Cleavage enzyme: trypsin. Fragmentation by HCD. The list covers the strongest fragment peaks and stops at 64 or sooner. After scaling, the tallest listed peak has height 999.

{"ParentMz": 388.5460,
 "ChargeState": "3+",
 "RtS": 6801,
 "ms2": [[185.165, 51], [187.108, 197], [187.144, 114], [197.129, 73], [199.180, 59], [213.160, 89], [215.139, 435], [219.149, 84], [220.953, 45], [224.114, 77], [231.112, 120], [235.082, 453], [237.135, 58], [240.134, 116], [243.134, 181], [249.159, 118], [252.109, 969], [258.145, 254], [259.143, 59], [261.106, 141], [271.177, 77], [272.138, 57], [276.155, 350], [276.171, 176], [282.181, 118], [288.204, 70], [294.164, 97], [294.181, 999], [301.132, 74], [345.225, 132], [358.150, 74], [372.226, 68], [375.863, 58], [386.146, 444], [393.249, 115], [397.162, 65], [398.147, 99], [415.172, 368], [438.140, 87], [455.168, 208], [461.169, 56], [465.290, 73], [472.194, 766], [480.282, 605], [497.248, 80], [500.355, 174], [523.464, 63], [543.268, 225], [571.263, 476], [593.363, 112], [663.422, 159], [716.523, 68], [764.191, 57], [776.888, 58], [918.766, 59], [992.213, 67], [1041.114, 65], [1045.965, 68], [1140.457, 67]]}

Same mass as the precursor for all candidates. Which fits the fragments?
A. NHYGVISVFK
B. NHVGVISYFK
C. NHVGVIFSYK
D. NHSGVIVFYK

A; NHYGVISVFK.

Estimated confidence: 0.99
Fragment annotation:
m/z 294.181: y2
m/z 393.249: y3
m/z 197.129: y3++
m/z 480.282: y4
m/z 593.363: y5
m/z 252.109: b2
m/z 415.172: b3
m/z 472.194: b4
m/z 571.263: b5
m/z 276.171: y2-H2O
m/z 235.082: b2-NH3
m/z 397.162: b3-H2O
m/z 398.147: b3-NH3
m/z 455.168: b4-NH3
m/z 224.114: a2
m/z 543.268: a5
m/z 185.165: VI-CO internal
m/z 187.108: SV internal
m/z 213.160: VI internal
m/z 301.132: HY internal
m/z 358.150: HYG internal